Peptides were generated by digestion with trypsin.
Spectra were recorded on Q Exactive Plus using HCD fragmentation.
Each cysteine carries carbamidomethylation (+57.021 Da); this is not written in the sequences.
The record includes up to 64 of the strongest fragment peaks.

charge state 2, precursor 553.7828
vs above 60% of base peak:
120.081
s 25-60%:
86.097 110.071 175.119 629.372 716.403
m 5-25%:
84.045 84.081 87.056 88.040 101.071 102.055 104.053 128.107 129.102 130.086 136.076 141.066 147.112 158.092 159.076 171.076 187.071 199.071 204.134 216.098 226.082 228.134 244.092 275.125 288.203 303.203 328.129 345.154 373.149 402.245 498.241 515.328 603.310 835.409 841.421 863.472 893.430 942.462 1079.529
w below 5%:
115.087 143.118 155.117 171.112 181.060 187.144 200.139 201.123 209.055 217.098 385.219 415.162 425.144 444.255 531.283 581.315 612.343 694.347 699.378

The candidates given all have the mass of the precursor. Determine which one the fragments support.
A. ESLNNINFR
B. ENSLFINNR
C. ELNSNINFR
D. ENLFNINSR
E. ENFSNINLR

Answer: E (ENFSNINLR). b and y ions matched to peaks: 1 for A, 3 for B, 1 for C, 4 for D and 8 for E.

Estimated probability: 99%
Peak assignments: 84.05 = imm E-18, 86.10 = imm L/I, 87.06 = imm N, 102.06 = a1, 120.08 = imm F, 158.09 = y1-17, 175.12 = y1, 200.14 = NI-28 internal, 216.10 = a2, 226.08 = b2-18, 228.13 = NI internal, 244.09 = b2, 288.20 = y2, 373.15 = b3-18, 385.22 = y3-17, 402.25 = y3, 515.33 = y4, 612.34 = y5-17, 629.37 = y5, 699.38 = y6-17, 716.40 = y6, 863.47 = y7